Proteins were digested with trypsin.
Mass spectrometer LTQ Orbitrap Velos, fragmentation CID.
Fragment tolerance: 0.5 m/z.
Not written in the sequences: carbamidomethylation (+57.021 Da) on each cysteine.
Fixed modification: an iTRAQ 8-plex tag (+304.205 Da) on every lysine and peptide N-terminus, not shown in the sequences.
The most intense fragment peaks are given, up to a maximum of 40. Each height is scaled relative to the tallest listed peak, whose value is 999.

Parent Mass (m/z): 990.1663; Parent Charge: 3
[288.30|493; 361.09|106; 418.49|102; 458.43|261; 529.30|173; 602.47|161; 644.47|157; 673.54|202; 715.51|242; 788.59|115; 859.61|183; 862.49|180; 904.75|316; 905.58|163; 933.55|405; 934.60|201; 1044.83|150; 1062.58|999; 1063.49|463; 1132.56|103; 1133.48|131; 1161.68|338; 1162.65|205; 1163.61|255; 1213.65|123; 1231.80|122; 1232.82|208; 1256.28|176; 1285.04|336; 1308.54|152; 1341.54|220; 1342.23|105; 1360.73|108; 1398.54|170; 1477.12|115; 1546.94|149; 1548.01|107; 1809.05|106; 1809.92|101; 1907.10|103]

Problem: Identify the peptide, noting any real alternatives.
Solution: {"LALADAGDTVEDANFVEAM(ox)ADAGILR": "99%"}

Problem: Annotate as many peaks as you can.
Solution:
- y10, 1062.58
- y2, 288.30
- y10 isotope, 1063.49
- y9, 933.55
- y11, 1161.68
- b23++, 1285.04
- b15++, 904.75
- y4, 458.43
- y7, 715.51
- b24++, 1341.54
- y11 isotope, 1162.65
- b4, 673.54
- y9 isotope, 934.60
- b6, 859.61
- y8, 862.49
- b22++, 1256.28
- y5, 529.30
- b3, 602.47
- y6, 644.47
- b13, 1546.94
- b10, 1231.80
- b5, 788.59
- b11, 1360.73
- b13 isotope, 1548.01
- b16, 1907.10
- b9, 1132.56
- b1, 418.49

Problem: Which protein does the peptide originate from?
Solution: Leucine--tRNA ligase, cytoplasmic (Lars1, Q5PPJ6, Rattus norvegicus), residues 743 to 768.

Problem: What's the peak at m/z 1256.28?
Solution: You are looking at b22++ at m/z 1256.28, which corresponds to the first 22 residues (LALADAGDTVEDANFVEAMADA), charge 2+.